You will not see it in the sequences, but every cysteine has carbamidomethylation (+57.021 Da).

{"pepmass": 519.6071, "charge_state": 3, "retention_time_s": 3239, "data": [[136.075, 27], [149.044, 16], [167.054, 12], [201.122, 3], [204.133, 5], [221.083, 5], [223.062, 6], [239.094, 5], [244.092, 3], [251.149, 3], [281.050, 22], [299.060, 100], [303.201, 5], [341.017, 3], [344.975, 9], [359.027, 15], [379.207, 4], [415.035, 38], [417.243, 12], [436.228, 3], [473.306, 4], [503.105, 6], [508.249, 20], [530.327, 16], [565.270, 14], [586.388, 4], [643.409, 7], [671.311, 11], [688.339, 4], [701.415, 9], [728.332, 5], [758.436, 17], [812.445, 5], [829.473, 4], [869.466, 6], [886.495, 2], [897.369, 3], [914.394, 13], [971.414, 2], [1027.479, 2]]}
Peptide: none found
Precursor neutral mass: 1555.799 Da

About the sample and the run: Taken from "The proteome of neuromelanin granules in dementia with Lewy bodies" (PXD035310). Sampled organism(s): Homo sapiens. Exploratory study of the proteome of neuromelanin granules and the surrounding substantia nigra tissue, isolated by laser microdissection from post-mortem brains of dementia with Lewy bodies cases and healthy controls. Global label-free data-dependent proteomics was validated by targeted parallel reaction monitoring. Digestion protease: trypsin. Fragment spectra were generated by HCD and measured on Orbitrap Fusion Lumos.